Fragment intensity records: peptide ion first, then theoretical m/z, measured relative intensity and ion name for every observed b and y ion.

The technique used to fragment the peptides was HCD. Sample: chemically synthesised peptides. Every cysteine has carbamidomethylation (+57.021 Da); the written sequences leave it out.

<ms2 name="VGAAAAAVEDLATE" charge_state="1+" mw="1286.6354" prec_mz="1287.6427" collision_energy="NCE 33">
<MZ>148.0604 157.0972 228.1343 249.1081 299.1714 320.1452 370.2085 433.2293 441.2456 512.2827 611.3511 740.3937 855.4207 968.5048 1039.5419</MZ>
<I>1 3 12 4 23 1 44 1 91 100 24 9 17 2 1</I>
<ann>"y1" "b2" "b3" "y2" "b4" "y3" "b5" "y4" "b6" "b7" "b8" "b9" "b10" "b11" "b12"</ann>
</ms2>

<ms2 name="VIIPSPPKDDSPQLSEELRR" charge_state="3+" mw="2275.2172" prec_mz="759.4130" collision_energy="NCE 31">
<MZ>175.1190 213.1598 222.6557 287.1770 326.2438 423.2966 444.3041 564.3120 573.3467 607.8280 665.3415 722.8550 786.9025 789.4213 835.4288 883.9552 927.4713 975.9976 1032.5397 1089.0817 1127.6167 1214.6488 1329.6757</MZ>
<I>7 62 1 1 5 1 2 1 1 14 10 5 4 2 21 32 10 100 9 1 1 7 3</I>
<ann>"y1" "b2" "y3(2+)" "y4(2+)" "b3" "b4" "y3" "y9(2+)" "y4" "y10(2+)" "y11(2+)" "y12(2+)" "y13(2+)" "y6" "y14(2+)" "y15(2+)" "y16(2+)" "y17(2+)" "y18(2+)" "y19(2+)" "y9" "y10" "y11"</ann>
</ms2>

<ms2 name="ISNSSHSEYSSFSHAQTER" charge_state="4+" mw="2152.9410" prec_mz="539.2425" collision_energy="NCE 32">
<MZ>175.1190 201.1234 304.1616 371.1855 414.7016 488.2358 531.7518 533.2678 555.9133 575.2678 584.9240 604.3049 613.9346 651.9489 656.7994 680.9596 721.3207 741.3638 764.8368 828.3959 833.3662 876.8823 920.3983 975.4643 1149.5283</MZ>
<I>18 17 7 17 10 8 4 22 12 35 6 37 12 18 11 100 4 17 22 16 16 5 8 5 5</I>
<ann>"y1" "b2" "y2" "y6(2+)" "y7(2+)" "y8(2+)" "y9(2+)" "y4" "y14(3+)" "y10(2+)" "y15(3+)" "y5" "y16(3+)" "y17(3+)" "y11(2+)" "y18(3+)" "y12(2+)" "y6" "y13(2+)" "y7" "y14(2+)" "y15(2+)" "y16(2+)" "y8" "y10"</ann>
</ms2>

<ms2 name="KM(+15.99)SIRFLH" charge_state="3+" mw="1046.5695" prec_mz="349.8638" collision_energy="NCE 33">
<MZ>156.0768 208.6183 269.1608 276.1376 286.6688 316.6811 343.2108 363.1697 386.7269 390.2153 416.2292 446.7573 460.2446 476.2537 572.3303 632.3549 685.4144 772.4464</MZ>
<I>100 1 5 1 1 3 8 1 21 1 3 1 4 1 3 1 3 3</I>
<ann>"y1" "y3(2+)" "y2" "b2" "y4(2+)" "b5(2+)" "y5(2+)" "b3" "y6(2+)" "b6(2+)" "y3" "b7(2+)" "y7(2+)" "b4" "y4" "b5" "y5" "y6"</ann>
</ms2>

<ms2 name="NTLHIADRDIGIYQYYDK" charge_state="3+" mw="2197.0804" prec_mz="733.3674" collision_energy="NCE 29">
<MZ>147.1128 216.0979 262.1397 329.1819 425.2031 466.2408 518.7621 575.3042 579.3250 588.2664 603.8149 650.3621 660.3569 717.3566 741.8886 774.8701 805.9179 810.3887 866.9307 879.3883 887.4496 935.4601 992.0021 1026.4948 1036.5171 1049.4939 1162.5779 1319.7067</MZ>
<I>40 33 22 10 23 24 11 9 13 12 17 7 22 16 10 7 32 65 82 19 14 100 28 13 8 21 7 8</I>
<ann>"y1" "b2" "y2" "b3" "y3" "b4" "b9(2+)" "b10(2+)" "b5" "y4" "b11(2+)" "b6" "b12(2+)" "y11(2+)" "b13(2+)" "y12(2+)" "b14(2+)" "y13(2+)" "y14(2+)" "y6" "b15(2+)" "y15(2+)" "y16(2+)" "b17(2+)" "b9" "y8" "y9" "b12"</ann>
</ms2>

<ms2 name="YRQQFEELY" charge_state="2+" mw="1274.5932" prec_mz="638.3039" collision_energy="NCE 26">
<MZ>182.0812 295.1652 320.1717 362.1823 424.2078 426.7036 448.2303 491.2249 547.7669 553.2504 576.2889 700.3188 723.3573 852.3999 956.4360 981.4424 1094.5265 1112.5371</MZ>
<I>34 31 3 2 2 6 2 26 14 2 9 1 13 22 1 100 40 1</I>
<ann>"y1" "y2" "b2" "b5(2+)" "y3" "b6(2+)" "b3" "b7(2+)" "b8(2+)" "y4" "b4" "y5" "b5" "b6" "y7" "b7" "b8" "y8"</ann>
</ms2>

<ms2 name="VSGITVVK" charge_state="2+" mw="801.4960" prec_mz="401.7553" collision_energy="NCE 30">
<MZ>147.1128 187.1077 244.1292 246.1812 345.2496 446.2973 458.2609 616.4028 703.4349</MZ>
<I>35 27 4 17 9 12 11 50 100</I>
<ann>"y1" "b2" "b3" "y2" "y3" "y4" "b5" "y6" "y7"</ann>
</ms2>

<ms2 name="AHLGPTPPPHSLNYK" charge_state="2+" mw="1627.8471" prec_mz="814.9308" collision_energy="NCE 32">
<MZ>147.1128 209.1033 310.1761 322.1874 379.2088 424.2191 476.2616 478.2534 503.2669 526.7798 537.3031 546.7829 577.3036 577.3093 624.3351 625.8300 654.3408 660.3464 710.8828 741.8781 761.3940 779.4122 858.4468 955.4996 1005.5265 1052.5524 1092.5585 1153.6000 1205.6426 1250.6528 1307.6743 1319.6855 1420.7583</MZ>
<I>2 100 4 55 18 6 1 2 1 10 3 2 11 11 7 1 2 4 4 4 3 7 9 14 3 61 1 4 1 15 37 1 20</I>
<ann>"y1" "b2" "y2" "b3" "b4" "y3" "b5" "y8(2+)" "b10(2+)" "y9(2+)" "y4" "b11(2+)" "y10(2+)" "b6" "y5" "y11(2+)" "y12(2+)" "b13(2+)" "y13(2+)" "b14(2+)" "y6" "y14(2+)" "y7" "y8" "b10" "y9" "b11" "y10" "b12" "y11" "y12" "b13" "y13"</ann>
</ms2>

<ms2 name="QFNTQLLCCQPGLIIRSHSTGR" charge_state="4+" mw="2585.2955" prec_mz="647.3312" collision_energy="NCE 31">
<MZ>175.1190 333.1881 420.2201 431.9177 457.2518 491.2249 513.7938 570.3358 581.2910 598.8466 619.2834 644.3110 647.3729 711.4022 732.3675 791.4175 800.4122 845.4516 871.4329 927.9749</MZ>
<I>4 1 1 5 1 1 2 2 3 4 4 1 100 8 4 11 1 1 13 3</I>
<ann>"y1" "y3" "y4" "y12(3+)" "y8(2+)" "b4" "y9(2+)" "y10(2+)" "y15(3+)" "y11(2+)" "b5" "y6" "y12(2+)" "y13(2+)" "b6" "y14(2+)" "y7" "b7" "y15(2+)" "y16(2+)"</ann>
</ms2>